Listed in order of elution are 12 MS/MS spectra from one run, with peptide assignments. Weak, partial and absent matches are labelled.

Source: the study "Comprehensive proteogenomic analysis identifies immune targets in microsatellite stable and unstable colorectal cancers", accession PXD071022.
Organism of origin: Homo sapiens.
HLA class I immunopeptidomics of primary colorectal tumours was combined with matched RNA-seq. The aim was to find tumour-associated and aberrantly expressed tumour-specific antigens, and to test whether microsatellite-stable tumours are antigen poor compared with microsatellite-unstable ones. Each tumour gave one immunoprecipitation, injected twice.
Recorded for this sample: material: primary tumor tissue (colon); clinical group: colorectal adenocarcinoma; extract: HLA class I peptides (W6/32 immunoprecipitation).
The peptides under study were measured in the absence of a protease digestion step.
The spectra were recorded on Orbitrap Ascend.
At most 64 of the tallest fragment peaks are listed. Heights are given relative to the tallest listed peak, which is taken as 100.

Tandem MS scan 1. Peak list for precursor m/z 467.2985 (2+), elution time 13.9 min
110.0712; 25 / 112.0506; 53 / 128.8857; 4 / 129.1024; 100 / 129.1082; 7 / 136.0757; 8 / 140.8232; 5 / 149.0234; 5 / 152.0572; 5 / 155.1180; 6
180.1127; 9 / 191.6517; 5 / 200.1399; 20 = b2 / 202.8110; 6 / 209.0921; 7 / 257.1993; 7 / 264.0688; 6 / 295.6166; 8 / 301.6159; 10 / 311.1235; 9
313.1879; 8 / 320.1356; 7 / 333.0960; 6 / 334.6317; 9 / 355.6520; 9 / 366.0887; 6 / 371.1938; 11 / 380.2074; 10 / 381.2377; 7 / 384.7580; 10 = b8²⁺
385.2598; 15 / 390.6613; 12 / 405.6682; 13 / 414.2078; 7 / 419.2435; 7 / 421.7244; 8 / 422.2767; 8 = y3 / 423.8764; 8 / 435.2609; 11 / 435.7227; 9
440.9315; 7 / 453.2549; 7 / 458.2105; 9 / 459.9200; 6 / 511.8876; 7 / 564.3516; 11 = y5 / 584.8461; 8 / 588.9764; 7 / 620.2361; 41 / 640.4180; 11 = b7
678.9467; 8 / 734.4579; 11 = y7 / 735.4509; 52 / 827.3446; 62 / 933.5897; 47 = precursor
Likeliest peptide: KAAVAAKKF
Conf.: high, 90%
Modified residues: none
Error: +1.8 ppm
Bond coverage: 5 of 8
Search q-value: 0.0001
Protein match: Probable ATP-dependent RNA helicase DDX52 (DDX52, Q9Y2R4)
Precursor neutral mass: 932.582 Da

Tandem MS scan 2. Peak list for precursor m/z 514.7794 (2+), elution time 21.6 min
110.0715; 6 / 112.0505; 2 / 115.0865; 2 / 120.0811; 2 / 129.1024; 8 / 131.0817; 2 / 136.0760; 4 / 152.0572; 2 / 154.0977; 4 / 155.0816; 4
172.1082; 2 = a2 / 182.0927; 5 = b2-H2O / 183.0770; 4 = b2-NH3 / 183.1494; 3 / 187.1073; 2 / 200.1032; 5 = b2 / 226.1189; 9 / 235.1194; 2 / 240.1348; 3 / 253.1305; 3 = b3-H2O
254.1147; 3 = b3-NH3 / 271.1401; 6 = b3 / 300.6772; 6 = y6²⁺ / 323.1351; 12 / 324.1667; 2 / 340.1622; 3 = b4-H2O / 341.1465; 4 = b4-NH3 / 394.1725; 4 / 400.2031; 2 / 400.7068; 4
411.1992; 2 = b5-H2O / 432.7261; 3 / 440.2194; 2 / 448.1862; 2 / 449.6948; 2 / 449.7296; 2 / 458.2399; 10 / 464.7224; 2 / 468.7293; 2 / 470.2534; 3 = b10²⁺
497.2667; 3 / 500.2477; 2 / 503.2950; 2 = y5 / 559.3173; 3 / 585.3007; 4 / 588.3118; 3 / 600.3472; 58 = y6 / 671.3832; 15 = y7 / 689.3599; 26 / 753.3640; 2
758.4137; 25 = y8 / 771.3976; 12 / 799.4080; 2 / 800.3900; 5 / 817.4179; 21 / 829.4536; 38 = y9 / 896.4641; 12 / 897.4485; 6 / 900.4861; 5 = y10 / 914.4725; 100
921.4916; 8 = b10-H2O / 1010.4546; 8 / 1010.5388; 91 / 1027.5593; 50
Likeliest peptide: QAASAPSRVAA
Conf.: very high, 99%
Modified residues: none
Error: +3.1 ppm
Bond coverage: 7 of 10
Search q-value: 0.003
Protein match: Apoptosis-stimulating of p53 protein 2 (TP53BP2, Q13625)
Precursor neutral mass: 1027.544 Da

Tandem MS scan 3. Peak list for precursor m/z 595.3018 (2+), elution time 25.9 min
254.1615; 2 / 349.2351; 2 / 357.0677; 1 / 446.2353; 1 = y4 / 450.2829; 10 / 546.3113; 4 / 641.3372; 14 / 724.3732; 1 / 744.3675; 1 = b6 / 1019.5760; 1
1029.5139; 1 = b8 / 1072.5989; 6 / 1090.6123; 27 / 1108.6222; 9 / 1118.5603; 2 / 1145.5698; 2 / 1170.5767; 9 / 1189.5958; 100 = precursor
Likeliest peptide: YPRTPEERAA
Conf.: low, 60%
Precursor neutral mass: 1188.589 Da

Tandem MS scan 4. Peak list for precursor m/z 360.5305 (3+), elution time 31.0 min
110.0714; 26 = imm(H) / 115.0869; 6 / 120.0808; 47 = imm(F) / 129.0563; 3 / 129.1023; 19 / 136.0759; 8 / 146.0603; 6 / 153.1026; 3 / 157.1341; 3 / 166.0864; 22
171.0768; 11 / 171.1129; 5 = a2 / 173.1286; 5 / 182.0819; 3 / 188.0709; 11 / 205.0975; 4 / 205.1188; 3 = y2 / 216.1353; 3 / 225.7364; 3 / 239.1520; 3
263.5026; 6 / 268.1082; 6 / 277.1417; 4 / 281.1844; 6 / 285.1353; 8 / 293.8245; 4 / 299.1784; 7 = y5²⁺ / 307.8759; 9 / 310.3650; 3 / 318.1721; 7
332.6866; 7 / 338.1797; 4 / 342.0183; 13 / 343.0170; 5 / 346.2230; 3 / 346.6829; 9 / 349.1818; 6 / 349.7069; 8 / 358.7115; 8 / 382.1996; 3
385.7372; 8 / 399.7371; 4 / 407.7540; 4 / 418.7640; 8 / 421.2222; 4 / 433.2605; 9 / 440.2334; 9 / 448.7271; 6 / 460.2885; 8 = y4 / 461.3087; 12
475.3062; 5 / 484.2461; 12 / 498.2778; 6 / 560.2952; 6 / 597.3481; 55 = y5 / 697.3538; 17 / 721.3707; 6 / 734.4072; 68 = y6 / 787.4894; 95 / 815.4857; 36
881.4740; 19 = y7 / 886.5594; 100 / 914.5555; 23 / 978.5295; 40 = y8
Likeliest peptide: TPFHHRVSV
Conf.: very high, 99%
Modified residues: none
Error: +2.3 ppm
Bond coverage: 6 of 8
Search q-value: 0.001
Protein match: Mediator of RNA polymerase II transcription subunit 13 (MED13, Q9UHV7)
Precursor neutral mass: 1078.570 Da

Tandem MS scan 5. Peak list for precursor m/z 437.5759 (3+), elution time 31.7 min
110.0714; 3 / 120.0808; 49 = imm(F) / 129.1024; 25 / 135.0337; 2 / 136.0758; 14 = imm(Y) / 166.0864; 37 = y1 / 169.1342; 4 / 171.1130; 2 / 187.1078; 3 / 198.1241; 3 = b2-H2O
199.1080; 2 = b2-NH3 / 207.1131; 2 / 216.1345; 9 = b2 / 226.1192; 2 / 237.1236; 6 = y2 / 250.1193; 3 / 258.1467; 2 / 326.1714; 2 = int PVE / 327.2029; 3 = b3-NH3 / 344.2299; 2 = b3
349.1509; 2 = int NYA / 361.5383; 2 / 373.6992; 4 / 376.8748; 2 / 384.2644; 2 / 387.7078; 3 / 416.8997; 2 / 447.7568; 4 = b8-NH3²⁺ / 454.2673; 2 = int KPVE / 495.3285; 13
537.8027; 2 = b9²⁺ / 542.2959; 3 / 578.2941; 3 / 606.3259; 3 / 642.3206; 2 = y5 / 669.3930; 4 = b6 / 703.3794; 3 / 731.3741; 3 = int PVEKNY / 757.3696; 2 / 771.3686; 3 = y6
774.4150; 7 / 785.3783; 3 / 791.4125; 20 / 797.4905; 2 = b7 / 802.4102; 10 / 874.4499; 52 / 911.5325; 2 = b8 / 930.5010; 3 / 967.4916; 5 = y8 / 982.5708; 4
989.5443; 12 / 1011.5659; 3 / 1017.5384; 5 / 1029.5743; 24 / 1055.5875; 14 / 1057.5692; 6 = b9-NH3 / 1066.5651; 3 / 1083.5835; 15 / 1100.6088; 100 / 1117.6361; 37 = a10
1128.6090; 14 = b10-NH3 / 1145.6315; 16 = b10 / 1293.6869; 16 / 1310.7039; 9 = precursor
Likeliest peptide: KSKPVEKNYAF
Conf.: very high, 99%
Modified residues: none
Error: +2.2 ppm
Bond coverage: 8 of 10
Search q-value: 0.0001
Protein match: DNA polymerase alpha catalytic subunit (POLA1, P09884)
Precursor neutral mass: 1309.706 Da

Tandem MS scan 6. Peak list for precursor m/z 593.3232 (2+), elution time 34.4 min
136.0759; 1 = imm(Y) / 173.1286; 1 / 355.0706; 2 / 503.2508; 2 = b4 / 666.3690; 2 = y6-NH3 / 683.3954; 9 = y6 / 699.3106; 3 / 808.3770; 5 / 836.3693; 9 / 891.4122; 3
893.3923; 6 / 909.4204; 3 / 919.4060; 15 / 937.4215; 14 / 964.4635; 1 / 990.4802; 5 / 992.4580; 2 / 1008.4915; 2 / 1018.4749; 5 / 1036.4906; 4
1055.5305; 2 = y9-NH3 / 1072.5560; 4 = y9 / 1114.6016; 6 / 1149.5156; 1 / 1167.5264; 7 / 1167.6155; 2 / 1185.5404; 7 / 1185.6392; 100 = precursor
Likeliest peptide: LPYEPPRRSA
Conf.: low, 60%
Precursor neutral mass: 1184.632 Da

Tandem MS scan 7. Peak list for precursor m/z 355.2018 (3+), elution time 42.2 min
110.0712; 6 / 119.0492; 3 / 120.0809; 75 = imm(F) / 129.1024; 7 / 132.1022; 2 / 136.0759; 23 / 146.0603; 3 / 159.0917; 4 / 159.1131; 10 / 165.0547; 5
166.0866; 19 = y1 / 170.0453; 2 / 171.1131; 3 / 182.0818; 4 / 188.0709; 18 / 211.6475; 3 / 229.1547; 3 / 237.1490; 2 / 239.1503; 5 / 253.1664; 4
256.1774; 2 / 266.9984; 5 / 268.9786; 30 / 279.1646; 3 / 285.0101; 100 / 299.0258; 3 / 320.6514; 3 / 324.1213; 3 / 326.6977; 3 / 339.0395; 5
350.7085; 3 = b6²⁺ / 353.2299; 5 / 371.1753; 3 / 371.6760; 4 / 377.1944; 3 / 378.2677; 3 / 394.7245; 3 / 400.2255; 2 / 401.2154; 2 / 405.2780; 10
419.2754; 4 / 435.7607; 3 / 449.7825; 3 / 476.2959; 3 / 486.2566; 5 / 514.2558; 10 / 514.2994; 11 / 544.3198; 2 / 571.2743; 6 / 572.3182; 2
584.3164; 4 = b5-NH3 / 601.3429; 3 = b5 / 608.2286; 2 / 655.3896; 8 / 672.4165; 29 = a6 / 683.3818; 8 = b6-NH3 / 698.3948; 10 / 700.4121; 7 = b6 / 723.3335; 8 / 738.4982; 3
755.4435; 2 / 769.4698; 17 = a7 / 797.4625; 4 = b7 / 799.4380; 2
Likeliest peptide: KTRTNVPTF
Conf.: very high, 98%
Modified residues: none
Error: +1.3 ppm
Bond coverage: 4 of 8
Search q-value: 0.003
Protein match: S100P-binding protein (S100PBP, Q96BU1)
Precursor neutral mass: 1062.584 Da

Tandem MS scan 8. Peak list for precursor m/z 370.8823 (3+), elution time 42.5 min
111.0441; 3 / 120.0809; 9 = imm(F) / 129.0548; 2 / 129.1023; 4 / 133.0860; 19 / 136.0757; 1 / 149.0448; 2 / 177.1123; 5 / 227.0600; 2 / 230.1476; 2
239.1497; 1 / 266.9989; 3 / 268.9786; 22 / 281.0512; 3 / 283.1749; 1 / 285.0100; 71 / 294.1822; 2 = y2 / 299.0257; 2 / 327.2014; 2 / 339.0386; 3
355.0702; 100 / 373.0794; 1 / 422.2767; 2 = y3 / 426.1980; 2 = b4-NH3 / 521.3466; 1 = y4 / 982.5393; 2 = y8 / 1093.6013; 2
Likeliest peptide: KAQDFVKKF
Conf.: high, 90%
Modified residues: none
Error: +1.6 ppm
Bond coverage: 4 of 8
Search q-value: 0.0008
Protein match: Sister chromatid cohesion protein PDS5 homolog A (PDS5A, Q29RF7)
Precursor neutral mass: 1109.625 Da

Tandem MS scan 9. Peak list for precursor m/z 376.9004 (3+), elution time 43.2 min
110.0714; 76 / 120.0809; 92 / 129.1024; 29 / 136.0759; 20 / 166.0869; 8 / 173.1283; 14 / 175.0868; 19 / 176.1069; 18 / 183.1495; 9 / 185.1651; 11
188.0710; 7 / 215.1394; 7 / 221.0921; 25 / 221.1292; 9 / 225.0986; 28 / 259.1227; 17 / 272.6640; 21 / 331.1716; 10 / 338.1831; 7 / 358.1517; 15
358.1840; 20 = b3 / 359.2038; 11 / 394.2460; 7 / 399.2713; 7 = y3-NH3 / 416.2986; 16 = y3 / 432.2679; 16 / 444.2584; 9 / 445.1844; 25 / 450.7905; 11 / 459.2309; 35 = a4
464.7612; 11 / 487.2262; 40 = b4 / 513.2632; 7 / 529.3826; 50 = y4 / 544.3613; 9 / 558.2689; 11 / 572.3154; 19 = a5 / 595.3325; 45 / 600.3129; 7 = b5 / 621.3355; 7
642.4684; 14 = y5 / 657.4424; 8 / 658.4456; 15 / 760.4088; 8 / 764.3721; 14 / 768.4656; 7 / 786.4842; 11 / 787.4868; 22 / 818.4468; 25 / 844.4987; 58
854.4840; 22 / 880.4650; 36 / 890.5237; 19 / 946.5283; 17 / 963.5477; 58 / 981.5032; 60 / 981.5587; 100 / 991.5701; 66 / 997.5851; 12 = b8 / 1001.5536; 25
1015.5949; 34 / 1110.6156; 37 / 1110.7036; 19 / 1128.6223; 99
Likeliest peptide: RSNELLRKL
Conf.: high, 90%
Modified residues: none
Error: +1.7 ppm
Bond coverage: 5 of 8
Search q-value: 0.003
Protein match: Protein SERAC1 (SERAC1, Q96JX3)
Precursor neutral mass: 1127.679 Da

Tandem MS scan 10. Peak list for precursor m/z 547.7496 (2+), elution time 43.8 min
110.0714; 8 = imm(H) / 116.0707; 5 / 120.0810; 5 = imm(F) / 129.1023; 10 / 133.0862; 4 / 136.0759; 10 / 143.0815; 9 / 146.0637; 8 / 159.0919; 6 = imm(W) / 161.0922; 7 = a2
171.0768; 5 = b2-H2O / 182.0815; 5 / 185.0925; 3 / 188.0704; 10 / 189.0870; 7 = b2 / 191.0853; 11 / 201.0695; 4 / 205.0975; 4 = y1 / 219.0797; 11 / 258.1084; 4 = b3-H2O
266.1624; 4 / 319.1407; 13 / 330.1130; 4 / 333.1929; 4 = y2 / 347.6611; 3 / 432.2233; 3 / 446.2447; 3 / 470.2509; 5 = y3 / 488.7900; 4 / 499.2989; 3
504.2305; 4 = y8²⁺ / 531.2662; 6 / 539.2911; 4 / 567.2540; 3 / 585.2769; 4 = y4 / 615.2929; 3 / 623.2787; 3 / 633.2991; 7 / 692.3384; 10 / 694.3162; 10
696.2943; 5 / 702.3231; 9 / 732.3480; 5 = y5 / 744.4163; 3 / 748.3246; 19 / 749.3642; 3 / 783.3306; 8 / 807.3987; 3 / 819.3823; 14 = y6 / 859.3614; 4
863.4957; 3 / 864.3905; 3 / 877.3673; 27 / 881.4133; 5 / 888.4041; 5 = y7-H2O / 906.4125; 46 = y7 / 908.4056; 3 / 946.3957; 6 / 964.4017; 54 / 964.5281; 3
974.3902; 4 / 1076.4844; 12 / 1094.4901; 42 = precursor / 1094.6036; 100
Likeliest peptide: STSSFDHKW
Conf.: very high, 99%
Modified residues: none
Error: +1.6 ppm
Bond coverage: 8 of 8
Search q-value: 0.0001
Protein match: Brefeldin A-inhibited guanine nucleotide-exchange protein 1 (ARFGEF1, Q9Y6D6)
Precursor neutral mass: 1093.485 Da
Probable second peptide in the scan: MSEDSNLHY (2+, m/z 548.22): y1 182.0815, b2 219.0797, y2 319.1407, y3 432.2233, y5 633.2991, y6 748.3246, y7 877.3673, y8 964.4017

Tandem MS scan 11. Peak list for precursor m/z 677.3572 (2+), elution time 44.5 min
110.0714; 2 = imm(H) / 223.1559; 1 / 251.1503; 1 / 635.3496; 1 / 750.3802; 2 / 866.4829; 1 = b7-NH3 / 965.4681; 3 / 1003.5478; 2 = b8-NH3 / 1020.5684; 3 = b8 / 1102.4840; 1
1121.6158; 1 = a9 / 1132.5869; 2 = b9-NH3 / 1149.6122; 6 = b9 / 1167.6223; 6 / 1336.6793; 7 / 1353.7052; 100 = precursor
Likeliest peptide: RTRLEQVHEW
Conf.: low, 60%
Precursor neutral mass: 1352.700 Da

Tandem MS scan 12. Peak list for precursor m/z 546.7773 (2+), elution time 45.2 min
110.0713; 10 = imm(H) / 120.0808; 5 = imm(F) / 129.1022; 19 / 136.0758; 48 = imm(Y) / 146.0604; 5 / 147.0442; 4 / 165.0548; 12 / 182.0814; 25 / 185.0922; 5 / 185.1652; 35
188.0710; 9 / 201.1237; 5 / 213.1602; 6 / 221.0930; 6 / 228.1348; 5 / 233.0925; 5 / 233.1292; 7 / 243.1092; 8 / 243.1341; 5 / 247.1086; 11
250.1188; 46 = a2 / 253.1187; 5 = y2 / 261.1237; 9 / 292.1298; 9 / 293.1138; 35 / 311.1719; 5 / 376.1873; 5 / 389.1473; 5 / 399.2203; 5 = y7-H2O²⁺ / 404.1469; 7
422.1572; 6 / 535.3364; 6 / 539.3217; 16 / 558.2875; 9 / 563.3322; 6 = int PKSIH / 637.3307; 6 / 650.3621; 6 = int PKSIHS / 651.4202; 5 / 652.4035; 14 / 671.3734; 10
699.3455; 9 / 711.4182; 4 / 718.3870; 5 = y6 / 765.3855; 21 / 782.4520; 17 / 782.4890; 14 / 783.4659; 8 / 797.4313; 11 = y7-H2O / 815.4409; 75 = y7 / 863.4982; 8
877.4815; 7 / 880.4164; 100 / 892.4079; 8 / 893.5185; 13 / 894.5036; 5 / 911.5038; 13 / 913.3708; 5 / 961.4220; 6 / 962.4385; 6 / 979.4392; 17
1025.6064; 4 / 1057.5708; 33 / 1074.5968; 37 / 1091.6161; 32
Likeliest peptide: NYPKSIHSF
Conf.: high, 90%
Modified residues: none
Error: +0.0 ppm
Bond coverage: 3 of 8
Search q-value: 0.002
Protein match: Macrophage metalloelastase (MMP12, P39900)
Precursor neutral mass: 1091.540 Da